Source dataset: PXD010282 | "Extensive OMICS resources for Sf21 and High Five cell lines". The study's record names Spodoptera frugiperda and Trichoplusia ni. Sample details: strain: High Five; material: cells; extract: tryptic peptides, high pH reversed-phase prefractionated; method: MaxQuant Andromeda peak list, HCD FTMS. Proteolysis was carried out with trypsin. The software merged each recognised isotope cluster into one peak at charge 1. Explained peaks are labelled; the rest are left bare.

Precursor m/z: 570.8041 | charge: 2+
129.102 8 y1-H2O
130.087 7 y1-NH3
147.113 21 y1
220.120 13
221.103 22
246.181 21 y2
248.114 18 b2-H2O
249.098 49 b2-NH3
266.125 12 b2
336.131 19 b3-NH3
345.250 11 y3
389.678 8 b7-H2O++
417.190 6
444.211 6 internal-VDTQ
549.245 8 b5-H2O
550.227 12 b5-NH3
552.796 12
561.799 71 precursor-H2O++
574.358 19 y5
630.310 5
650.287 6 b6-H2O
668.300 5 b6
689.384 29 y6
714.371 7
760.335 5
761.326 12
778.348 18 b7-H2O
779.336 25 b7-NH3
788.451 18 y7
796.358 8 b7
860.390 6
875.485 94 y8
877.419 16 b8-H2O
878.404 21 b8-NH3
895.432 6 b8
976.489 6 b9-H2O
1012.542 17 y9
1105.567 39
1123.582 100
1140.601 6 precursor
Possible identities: {"QHSVDTQVVK": "99%"}
Precursor error: +0.1 ppm
Explained intensity: 71%
Cleavages seen: 9 of 9
Precursor neutral mass: 1139.594 Da
Residues the ladder does not order: none